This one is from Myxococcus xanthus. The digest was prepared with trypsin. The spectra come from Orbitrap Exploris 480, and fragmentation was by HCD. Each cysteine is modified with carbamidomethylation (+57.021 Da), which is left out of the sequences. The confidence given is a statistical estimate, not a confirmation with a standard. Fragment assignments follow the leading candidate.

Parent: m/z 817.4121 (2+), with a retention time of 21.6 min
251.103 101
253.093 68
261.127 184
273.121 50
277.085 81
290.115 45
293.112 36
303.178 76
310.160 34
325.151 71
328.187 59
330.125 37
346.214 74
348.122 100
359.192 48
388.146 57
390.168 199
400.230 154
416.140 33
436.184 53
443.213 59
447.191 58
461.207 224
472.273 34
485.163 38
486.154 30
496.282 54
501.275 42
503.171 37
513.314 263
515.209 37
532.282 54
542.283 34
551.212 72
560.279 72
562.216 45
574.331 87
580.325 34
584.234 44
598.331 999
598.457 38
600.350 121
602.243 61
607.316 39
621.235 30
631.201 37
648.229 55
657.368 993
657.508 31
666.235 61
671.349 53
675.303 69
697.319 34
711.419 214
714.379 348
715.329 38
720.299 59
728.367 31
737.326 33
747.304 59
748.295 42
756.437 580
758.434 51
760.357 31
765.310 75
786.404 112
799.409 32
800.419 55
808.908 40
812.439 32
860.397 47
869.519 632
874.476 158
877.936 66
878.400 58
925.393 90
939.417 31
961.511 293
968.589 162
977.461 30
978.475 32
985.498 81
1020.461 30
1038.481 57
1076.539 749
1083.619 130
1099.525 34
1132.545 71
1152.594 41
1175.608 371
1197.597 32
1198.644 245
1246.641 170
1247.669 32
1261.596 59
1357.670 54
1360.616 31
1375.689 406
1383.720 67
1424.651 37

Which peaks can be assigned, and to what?
657.37 -> y(7); 869.52 -> y(9); 756.44 -> y(8); 513.31 -> y(5); 1198.64 -> y(12); 968.59 -> y(10); 1083.62 -> y(11); 600.35 -> y(6); 251.10 -> b(2); 303.18 -> y(3); 765.31 -> b(7); 551.21 -> b(5); 1383.72 -> y(14); 666.24 -> b(6); 443.21 -> int(DDVL); 328.19 -> int(DVL); 747.30 -> b(7)-H2O; 878.40 -> b(8); 388.15 -> int(SGQD); 648.23 -> b(6)-H2O; 496.28 -> y(5)-NH3; 436.18 -> b(4); 273.12 -> int(SGQ); 290.12 -> b(3)-H2O; 808.91 -> parent-NH3²⁺; 416.14 -> int(GQDD); 977.46 -> b(9)

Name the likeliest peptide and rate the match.
YSGQDDVLVGSPIAGR, probability 99%
Another precursor seems to contribute: LM[+15.9949]EAVDSYIPTPQR (2+, m/z 818.41): 261.13 -> b(2); 390.17 -> b(3); 400.23 -> y(3); 461.21 -> b(4); 501.28 -> y(4); 560.28 -> b(5); 598.33 -> y(5); 675.30 -> b(6); 711.42 -> y(6); 874.48 -> y(7); 925.39 -> b(8); 961.51 -> y(8); 1038.48 -> b(9); 1076.54 -> y(9); 1175.61 -> y(10); 1246.64 -> y(11); 1375.69 -> y(12)